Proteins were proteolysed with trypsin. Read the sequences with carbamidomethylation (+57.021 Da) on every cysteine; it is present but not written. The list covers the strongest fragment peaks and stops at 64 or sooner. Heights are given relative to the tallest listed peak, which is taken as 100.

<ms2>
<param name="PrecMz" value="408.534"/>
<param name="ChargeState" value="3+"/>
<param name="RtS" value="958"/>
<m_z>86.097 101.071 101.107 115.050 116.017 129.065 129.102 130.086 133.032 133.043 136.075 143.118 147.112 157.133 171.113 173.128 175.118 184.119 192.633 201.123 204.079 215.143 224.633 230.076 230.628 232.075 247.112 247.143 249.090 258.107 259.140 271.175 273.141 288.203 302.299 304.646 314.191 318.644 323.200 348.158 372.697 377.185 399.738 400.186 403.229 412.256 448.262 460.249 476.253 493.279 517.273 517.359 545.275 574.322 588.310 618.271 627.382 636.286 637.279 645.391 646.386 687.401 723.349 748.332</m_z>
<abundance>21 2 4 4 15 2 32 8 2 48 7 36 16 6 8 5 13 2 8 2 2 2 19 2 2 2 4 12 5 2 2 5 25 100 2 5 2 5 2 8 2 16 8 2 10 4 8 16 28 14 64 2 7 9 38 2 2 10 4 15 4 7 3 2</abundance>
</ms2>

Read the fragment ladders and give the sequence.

Neutral mass 1222.580 Da (precursor m/z 408.534, 3+).

y ladder (C-terminus first), start = water + proton (19.018):
y1 175.118: +156.100 = R
y2 288.203: +113.085 = L/I
y3 403.229: +115.026 = D
y4 460.249: +57.020 = G
y5 517.273: +57.024 = G
y6 588.310: +71.037 = A
y7 748.332: +160.022 = C(+57.02)
Remaining mass between the last y ion and MH+: 475.26 = residues left unassigned

b ions, from the N-terminus, starting at a proton (1.007):
b(n) 377.185: +376.178 = residues left unassigned
b(n) 476.253: +99.068 = V
b(n) 636.286: +160.033 = C(+57.02)

What the steps support is [376.178]VCAGGDLR; they leave the rest open. L stands for leucine or isoleucine, which have the same mass.

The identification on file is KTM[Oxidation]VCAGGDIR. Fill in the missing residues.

376.178 = KTM[Oxidation] (calculated 376.178)
The peptide's calculated mass is 1222.580 Da.

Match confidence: very high, 99%
Assignments: 175.118 (y1+ +R), 288.203 (y2+ +I), 403.229 (y3+ +D), 460.249 (y4+ +G), 230.628 (y4++), 517.273 (y5+ +G), 259.140 (y5++), 588.310 (y6+ +A), 748.332 (y7+ +C), 377.185 (b3+ +KTM[Oxidation]), 476.253 (b4+ +V), 636.286 (b5+ +C), 318.644 (b5++), 271.175 (y2-NH3+), 412.256 (b4-CH4SO+), 618.271 (b5-H2O+), 101.107 (a1+), 101.071 (AG-CO internal), 115.050 (GG internal), 129.065 (AG internal), 204.079 (CA-CO internal), 230.076 (GGD internal), 232.075 (CA internal), 247.112 (M[Oxidation]V internal), 249.090 (TM[Oxidation] internal), 348.158 (TM[Oxidation]V internal), 86.097 (imm. L/I), 133.043 (imm. C(cam))